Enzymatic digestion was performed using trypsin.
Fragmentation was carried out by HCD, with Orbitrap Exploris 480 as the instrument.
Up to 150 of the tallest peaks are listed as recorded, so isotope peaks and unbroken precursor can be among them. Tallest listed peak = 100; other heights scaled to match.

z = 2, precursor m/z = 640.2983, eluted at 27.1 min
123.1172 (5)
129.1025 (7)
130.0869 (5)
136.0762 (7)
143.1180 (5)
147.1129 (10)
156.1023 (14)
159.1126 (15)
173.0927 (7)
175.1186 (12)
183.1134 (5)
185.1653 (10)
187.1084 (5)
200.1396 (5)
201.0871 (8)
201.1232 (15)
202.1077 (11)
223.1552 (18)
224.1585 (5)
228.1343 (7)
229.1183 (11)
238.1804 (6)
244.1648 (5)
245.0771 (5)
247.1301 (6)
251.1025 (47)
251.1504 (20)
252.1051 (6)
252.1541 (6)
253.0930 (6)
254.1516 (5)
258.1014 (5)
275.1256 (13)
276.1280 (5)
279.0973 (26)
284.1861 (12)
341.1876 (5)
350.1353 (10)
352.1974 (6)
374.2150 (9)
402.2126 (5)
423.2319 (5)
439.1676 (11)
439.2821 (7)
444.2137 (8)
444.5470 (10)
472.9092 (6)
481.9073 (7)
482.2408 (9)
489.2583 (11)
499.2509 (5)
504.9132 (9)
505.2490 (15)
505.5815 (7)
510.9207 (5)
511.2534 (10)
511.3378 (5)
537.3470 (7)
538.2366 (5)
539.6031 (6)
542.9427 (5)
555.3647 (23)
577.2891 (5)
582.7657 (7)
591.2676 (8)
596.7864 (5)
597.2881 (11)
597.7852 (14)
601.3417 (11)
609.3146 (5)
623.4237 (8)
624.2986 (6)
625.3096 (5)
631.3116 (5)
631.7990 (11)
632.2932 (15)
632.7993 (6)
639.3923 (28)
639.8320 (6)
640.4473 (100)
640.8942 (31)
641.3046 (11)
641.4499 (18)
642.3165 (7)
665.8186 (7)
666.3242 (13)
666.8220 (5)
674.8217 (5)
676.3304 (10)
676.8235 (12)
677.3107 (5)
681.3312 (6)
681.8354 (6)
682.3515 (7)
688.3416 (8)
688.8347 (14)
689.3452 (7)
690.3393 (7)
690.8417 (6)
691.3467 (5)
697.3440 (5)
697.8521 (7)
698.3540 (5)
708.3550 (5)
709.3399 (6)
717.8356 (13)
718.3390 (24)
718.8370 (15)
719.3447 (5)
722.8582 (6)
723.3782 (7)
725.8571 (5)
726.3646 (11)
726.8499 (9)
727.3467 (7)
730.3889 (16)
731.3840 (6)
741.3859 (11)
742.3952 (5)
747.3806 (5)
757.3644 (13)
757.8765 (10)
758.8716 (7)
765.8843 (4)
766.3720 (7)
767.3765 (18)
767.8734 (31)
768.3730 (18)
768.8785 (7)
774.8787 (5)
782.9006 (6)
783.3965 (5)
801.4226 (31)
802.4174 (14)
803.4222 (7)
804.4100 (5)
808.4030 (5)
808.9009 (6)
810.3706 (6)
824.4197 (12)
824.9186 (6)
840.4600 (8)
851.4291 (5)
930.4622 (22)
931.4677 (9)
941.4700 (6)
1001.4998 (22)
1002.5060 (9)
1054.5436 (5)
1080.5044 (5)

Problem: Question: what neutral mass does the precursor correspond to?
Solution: Using (m/z − 1.00728) × 2, the mass is 1278.582 Da.

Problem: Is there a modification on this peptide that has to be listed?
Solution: No modifications to list.

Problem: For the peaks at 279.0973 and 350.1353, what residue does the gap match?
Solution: They sit 71.0380 apart, and that matches alanine (A) (residue mass 71.0371).

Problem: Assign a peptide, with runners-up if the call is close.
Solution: DYAEAENLAQR
ID confidence: 99%

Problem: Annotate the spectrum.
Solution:
ion	m/z
imm. Y	136.0762
y1	175.1186
a2	251.1025
a2 M+1	252.1051
b2	279.0973
b3	350.1353
y3	374.2150
y5	601.3417
y6	730.3889
y7	801.4226
y8	930.4622
y8 M+1	931.4677
y9	1001.4998
y9 M+1	1002.5060

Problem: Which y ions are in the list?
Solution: y1, y3, y5, y6, y7, y8 and y9.

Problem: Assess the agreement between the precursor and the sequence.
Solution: The computed m/z is 640.2993; the error is therefore -1.6 ppm.

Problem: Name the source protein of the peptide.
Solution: Phosphoenolpyruvate-dependent phosphotransferase system (ptsP, P37177, Escherichia coli), residues 707 to 717.